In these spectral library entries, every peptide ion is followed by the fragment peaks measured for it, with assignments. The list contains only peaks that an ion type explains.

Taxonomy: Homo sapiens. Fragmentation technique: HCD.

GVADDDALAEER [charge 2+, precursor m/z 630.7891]
<pre>
* 102.055 -> 417 [imm(E)]
* 129.102 -> 9999 [a2]
* 157.097 -> 5878 [b2]
* 159.077 -> 451 [internal AD-CO]
* 175.119 -> 1540 [y1]
* 187.071 -> 967 [internal AD]
* 228.133 -> 1015 [b3]
* 231.061 -> 290 [internal DD]
* 302.098 -> 1004 [internal ADD]
* 304.161 -> 1571 [y2]
* 343.161 -> 482 [b4]
* 417.124 -> 787 [internal ADDD]
* 433.203 -> 967 [y3]
* 504.241 -> 3278 [y4]
* 617.324 -> 2551 [y5]
* 621.785 -> 344 [prec-H2O++]
* 622.281 -> 353 [prec-H2O++ M+1]
* 688.360 -> 2207 [y6]
* 803.386 -> 1842 [y7]
* 918.414 -> 2208 [y8]
* 1033.440 -> 2444 [y9]
* 1086.457 -> 260 [b11]
* 1104.478 -> 3073 [y10]
</pre>
How sure: 99%

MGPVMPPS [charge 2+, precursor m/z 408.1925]
<pre>
* 104.053 -> 5439 [imm(M)]
* 127.087 -> 1505 [internal GP-CO]
* 155.081 -> 1488 [internal GP]
* 161.074 -> 929 [a2]
* 169.133 -> 6259 [internal PV-CO]
* 189.070 -> 1196 [b2]
* 197.129 -> 2248 [internal PV]
* 254.149 -> 541 [internal GPV]
* 286.122 -> 713 [b3]
* 300.153 -> 940 [y3]
* 431.194 -> 9999 [y4]
* 530.263 -> 7636 [y5]
* 627.314 -> 3401 [y6]
* 684.337 -> 6645 [y7]
</pre>
How sure: 95%

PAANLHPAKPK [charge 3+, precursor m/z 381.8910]
<pre>
* 84.081 -> 2191 [imm(K-NH3)]
* 86.097 -> 616 [imm(L/I)]
* 87.056 -> 568 [imm(N)]
* 110.071 -> 9999 [imm(H)]
* 129.102 -> 5571 [y1-H2O]
* 141.102 -> 2815 [a2]
* 143.081 -> 406 [internal AA]
* 147.113 -> 684 [y1]
* 169.097 -> 1970 [b2]
* 186.087 -> 427 [internal AN]
* 200.139 -> 838 [internal AK]
* 226.154 -> 1897 [y2-H2O]
* 240.133 -> 608 [b3]
* 244.165 -> 3012 [y2]
* 257.123 -> 1160 [internal AAN]
* 270.678 -> 1557 [y5++]
* 297.192 -> 1820 [internal PAK]
* 302.662 -> 690 [b6++]
* 354.176 -> 1691 [b4]
* 372.258 -> 460 [y3]
* 375.886 -> 472 [prec-H2O+++]
* 436.230 -> 614 [internal ANLH]
* 439.265 -> 1420 [a5]
* 443.298 -> 506 [y4]
* 450.235 -> 522 [b5-NH3]
* 467.260 -> 1533 [b5]
* 488.292 -> 622 [y9++]
* 515.297 -> 400 [y10-NH3++]
* 523.807 -> 1719 [y10++]
* 540.349 -> 4116 [y5]
* 604.320 -> 541 [b6]
* 677.408 -> 555 [y6]
</pre>
How sure: 99%

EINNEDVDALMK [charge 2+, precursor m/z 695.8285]
<pre>
* 102.055 -> 3288 [a1]
* 104.053 -> 1254 [imm(M)]
* 129.102 -> 7260 [y1-H2O]
* 130.086 -> 2411 [y1-NH3]
* 147.112 -> 4541 [y1]
* 215.139 -> 9999 [a2]
* 225.123 -> 1916 [b2-H2O]
* 243.133 -> 1282 [b2]
* 278.152 -> 3869 [y2]
* 286.139 -> 3222 [internal VDA]
* 339.166 -> 1194 [b3-H2O]
* 391.234 -> 1488 [y3]
* 462.275 -> 2358 [y4]
* 577.301 -> 3205 [y5]
* 676.367 -> 2602 [y6]
* 791.397 -> 3740 [y7]
* 920.436 -> 2510 [y8]
* 1034.482 -> 1909 [y9]
* 1148.520 -> 2339 [y10]
</pre>
How sure: 99%

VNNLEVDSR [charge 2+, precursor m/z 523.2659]
<pre>
* 158.092 -> 400 [y1-NH3]
* 175.119 -> 1163 [y1]
* 186.123 -> 405 [a2]
* 197.092 -> 1324 [b2-NH3]
* 200.139 -> 736 [internal NL-CO]
* 214.119 -> 3291 [b2]
* 228.135 -> 364 [internal NL]
* 229.093 -> 1254 [internal NN]
* 262.151 -> 9999 [y2]
* 311.134 -> 863 [b3-NH3]
* 328.160 -> 1560 [b3]
* 342.175 -> 756 [internal NNL]
* 377.178 -> 1182 [y3]
* 476.246 -> 2071 [y4]
* 587.275 -> 1379 [y5-H2O]
* 605.289 -> 4753 [y5]
* 718.373 -> 2032 [y6]
* 815.385 -> 1218 [y7-NH3]
* 832.414 -> 3112 [y7]
* 946.455 -> 788 [y8]
</pre>
How sure: 99%